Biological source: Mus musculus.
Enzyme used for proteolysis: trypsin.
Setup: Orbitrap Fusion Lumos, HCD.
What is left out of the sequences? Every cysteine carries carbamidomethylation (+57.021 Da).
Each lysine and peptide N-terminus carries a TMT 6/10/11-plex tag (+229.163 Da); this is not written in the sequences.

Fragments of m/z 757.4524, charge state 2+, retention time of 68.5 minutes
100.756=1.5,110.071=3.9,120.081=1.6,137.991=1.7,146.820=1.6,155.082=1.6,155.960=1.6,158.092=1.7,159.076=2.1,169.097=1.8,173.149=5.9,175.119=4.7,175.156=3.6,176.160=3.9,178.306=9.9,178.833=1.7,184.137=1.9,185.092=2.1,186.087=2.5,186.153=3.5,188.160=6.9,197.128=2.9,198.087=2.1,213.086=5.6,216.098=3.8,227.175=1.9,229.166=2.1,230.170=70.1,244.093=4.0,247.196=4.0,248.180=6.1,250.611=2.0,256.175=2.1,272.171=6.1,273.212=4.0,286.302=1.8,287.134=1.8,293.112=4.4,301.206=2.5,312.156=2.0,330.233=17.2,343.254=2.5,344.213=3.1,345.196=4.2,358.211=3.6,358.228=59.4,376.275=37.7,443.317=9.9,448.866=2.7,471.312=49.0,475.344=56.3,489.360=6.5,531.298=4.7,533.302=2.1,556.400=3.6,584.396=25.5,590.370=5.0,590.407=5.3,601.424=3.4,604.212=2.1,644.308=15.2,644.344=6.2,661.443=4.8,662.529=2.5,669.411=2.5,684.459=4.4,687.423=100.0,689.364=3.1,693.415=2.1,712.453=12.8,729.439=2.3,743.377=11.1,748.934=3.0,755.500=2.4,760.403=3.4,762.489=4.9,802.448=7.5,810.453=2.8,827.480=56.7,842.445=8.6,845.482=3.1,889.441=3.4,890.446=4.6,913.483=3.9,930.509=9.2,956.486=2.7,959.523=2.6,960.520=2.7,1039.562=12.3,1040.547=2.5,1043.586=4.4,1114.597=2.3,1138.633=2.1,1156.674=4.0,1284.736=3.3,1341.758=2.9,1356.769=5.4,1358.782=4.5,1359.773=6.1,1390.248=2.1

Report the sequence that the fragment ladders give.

The precursor at m/z 757.4524 with charge 2+ has a neutral mass of 1512.890 Da.

Reading from the C-terminal end, the y series starts at water plus a proton (19.018):
y1 376.275: +357.257 = K(+229.16)
y2 475.344: +99.069 = V
y3 590.370: +115.026 = D
y4 687.423: +97.053 = P
y5 802.448: +115.025 = D
y6 930.509: +128.061 = Q
y7 1043.586: +113.077 = L/I
y8 1156.674: +113.088 = L/I
The last y ion falls 357.22 short of MH+, which corresponds to Q with the terminal +229.16

b ladder, starting at 1.007 for a proton, read from the N-terminus:
b1 358.228: +357.221 = Q with the terminal +229.16
b2 471.312: +113.084 = L/I
b3 584.396: +113.084 = L/I
b4 712.453: +128.057 = Q
b5 827.480: +115.027 = D
b7 1039.562: +212.082 = a gap, perhaps D + P
b8 1138.633: +99.071 = V
Gap between the last b ion and the whole peptide (MH+, less water): 357.25 = K(+229.16)

The match is the peptide QLIQDPDVK. Its calculated mass is 1512.892 Da. These steps cannot tell L from I.

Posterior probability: 99%
Peaks accounted for: int(DP-28) 185.092, int(DP) 213.086, int(QD-28) 216.098, int(LI) 227.175, cleaved tag 230.170, int(QD) 244.093, int(PDV) 312.156, a1 330.233, y4^2 344.213, b1 358.228, y1 376.275, a2 443.317, b2 471.312, y2 475.344, a3 556.400, b3 584.396, y3 590.370, y4-18 669.411, a4 684.459, y4 687.423, b4 712.453, p-17^2 748.934, y5 802.448, b5-17 810.453, b5 827.480, y6-17 913.483, y6 930.509, b7 1039.562, y7 1043.586, b8 1138.633, y8 1156.674